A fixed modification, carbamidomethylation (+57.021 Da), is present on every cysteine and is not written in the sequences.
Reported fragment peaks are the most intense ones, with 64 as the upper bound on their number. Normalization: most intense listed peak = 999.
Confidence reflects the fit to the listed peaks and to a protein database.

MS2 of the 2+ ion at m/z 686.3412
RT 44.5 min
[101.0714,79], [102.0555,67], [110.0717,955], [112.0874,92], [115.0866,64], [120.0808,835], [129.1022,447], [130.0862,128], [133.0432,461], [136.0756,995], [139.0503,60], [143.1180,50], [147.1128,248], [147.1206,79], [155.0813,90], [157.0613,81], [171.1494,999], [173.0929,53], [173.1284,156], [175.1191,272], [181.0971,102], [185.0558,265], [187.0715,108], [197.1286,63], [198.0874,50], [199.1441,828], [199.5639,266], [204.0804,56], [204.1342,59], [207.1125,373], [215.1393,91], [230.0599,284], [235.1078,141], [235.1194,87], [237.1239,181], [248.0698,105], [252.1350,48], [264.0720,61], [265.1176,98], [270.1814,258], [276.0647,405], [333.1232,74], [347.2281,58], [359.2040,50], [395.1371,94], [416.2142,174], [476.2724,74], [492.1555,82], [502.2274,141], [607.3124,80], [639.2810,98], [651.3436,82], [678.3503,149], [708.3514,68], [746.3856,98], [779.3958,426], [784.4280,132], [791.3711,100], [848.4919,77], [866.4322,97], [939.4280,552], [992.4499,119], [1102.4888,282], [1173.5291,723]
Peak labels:
* 147.1128 = y1+
* 347.2281 = y3+
* 476.2724 = y4+
* 607.3124 = y5+
* 678.3503 = y6+
* 779.3958 = y7+
* 939.4280 = y8+
* 1102.4888 = y9+
* 1173.5291 = y10+
* 199.1441 = b2+
* 270.1814 = b3+
* 129.1022 = y1-H2O+
* 130.0862 = y1-NH3+
* 171.1494 = a2+
* 155.0813 = int. TA-H2O
* 173.0929 = int. TA
* 207.1125 = int. AY-CO
* 235.1078 = int. AY
* 333.1232 = int. CTA
* 395.1371 = int. AYC
* 102.0555 = E immonium
* 133.0432 = C(cam) immonium
* 136.0756 = Y immonium
Matches:
1. VVAYCTAMESIK - fairly confident
Modified residues: only the fixed ones
Calculated monoisotopic mass: 1370.6574 Da
Intensity explained: 54%
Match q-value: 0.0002
Neutral mass: 1370.668 Da
Stretches of unproven order: S10-I11

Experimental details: Taxon: Schistosoma mansoni. Sample details: material: esophageal fragment; time: adult, 45 days after mouse infection. The peptides come from proteins digested with trypsin.